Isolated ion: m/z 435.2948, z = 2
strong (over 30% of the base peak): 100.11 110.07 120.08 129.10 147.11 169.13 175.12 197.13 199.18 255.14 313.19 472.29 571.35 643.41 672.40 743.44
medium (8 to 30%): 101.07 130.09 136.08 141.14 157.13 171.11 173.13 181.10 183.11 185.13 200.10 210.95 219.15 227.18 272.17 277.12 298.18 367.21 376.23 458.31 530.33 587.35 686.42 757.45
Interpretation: LIIAQIAK
Certainty: 0.70
Alternatives: ILQAIALK (0.20)
Another sequence also explains some of the peaks.
Neutral mass: 868.575 Da
Labelled peaks under the best match: y1 = 147.11, y5 = 530.33, y6 = 643.41, b2 = 227.18, y1-H2O = 129.10, y1-NH3 = 130.09, a2 = 199.18, Imm-Q = 101.07

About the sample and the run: Organism of origin: Sus scrofa domesticus. Recorded for this sample: strain: primary endometrial cells; material: extracellular vesicles from cell culture medium; medium: DMEM without fetal bovine serum. Digestion: trypsin. The measurements were made on Q Exactive.